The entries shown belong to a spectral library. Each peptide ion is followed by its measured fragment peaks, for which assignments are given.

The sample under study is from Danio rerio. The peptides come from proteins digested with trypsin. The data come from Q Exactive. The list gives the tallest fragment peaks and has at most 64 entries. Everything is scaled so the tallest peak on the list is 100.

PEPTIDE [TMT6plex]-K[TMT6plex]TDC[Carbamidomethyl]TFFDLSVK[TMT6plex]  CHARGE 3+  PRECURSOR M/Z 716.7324
119.917|14;
120.081|26 (F immonium);
154.514|18;
230.171|71 (tag ion);
376.276|68 (y1);
402.255|100 (b3²⁺);
482.269|25 (b4²⁺);
518.797|31;
562.378|79 (y3);
675.463|51 (y4);
737.379|56 (b8²⁺);
790.490|31 (y5);
937.552|19 (y6)
Estimated confidence: almost certain, 99%

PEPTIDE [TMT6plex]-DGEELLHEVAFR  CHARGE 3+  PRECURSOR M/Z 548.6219
110.072|100 (H immonium);
120.081|17 (F immonium);
141.102|8;
230.171|57 (tag ion);
345.198|12 (b1);
376.276|30;
492.294|14 (y4);
531.259|16 (b3);
579.298|13;
632.310|29 (a4);
660.307|55 (b4);
745.392|13 (a5);
758.388|11 (y6);
767.357|14;
773.388|37 (b5)
Estimated confidence: almost certain, 99%